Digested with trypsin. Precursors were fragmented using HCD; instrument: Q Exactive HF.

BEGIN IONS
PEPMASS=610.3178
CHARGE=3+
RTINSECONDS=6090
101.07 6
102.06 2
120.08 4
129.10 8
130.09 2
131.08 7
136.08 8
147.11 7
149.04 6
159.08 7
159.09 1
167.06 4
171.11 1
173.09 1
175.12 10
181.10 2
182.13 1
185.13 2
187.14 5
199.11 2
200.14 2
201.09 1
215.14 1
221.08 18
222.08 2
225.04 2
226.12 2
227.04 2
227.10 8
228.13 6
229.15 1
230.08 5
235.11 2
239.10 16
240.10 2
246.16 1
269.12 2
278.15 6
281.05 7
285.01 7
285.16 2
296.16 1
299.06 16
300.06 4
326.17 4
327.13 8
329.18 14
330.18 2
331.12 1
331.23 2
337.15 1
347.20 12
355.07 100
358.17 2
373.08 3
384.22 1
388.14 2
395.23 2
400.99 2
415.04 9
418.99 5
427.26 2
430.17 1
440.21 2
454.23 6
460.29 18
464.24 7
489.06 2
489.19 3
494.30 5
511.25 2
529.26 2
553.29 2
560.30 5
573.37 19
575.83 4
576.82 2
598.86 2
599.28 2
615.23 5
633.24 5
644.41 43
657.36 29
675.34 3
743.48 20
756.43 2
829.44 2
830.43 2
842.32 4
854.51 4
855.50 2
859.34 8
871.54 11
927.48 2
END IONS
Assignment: GTNDTGSPEVQVALLTAR (99%)
Mods: none
Chemical formula: C76H129N23O29
Monoisotopic mass: 1827.9327 Da
Precursor mass error: -0.6 ppm
Cleavages seen: 12 of 17
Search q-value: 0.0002
Precursor neutral mass: 1827.932 Da
Peak assignments:
immonium Q	101.07
immonium E	102.06
a2	131.08
b2	159.08
y1	175.12
y2	246.16
PEV internal	326.17
y3-NH3	330.18
TND internal	331.12
y3	347.20
b4	388.14
y8-H2O++	427.26
PEVQ internal	454.23
y4	460.29
y5	573.37
y11++	598.86
b7-H2O	615.23
b7	633.24
y6	644.41
y7	743.48
b9-NH3	842.32
y8-NH3	854.51
b9	859.34
y8	871.54